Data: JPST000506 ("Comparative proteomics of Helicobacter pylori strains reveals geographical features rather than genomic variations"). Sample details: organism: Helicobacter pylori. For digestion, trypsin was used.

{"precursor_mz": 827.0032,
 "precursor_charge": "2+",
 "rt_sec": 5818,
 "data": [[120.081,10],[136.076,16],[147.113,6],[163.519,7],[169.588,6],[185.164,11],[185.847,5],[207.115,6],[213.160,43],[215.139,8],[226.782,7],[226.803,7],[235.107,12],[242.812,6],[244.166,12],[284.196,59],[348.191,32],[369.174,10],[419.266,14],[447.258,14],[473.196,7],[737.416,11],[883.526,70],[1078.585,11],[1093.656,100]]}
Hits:
1. VLAYIPIPGVDLAAIK [high, 90%]
Modifications: none
Elemental formula: C80H133N17O20
Calculated mass: 1651.9913 Da
Precursor error: +0.3 ppm
Cleavages seen: 6 of 15
Residues the ladder does not order: V1-L2, P6-I7, P8-I15
Peak annotations: imm(Y) 136.076 | y1 147.113 | a2 185.164 | internal AY-CO 207.115 | b2 213.160 | internal AY 235.107 | b3 284.196 | internal LAY 348.191 | internal PGVD 369.174 | a4 419.266 | b4 447.258 | y9 883.526 | y11 1093.656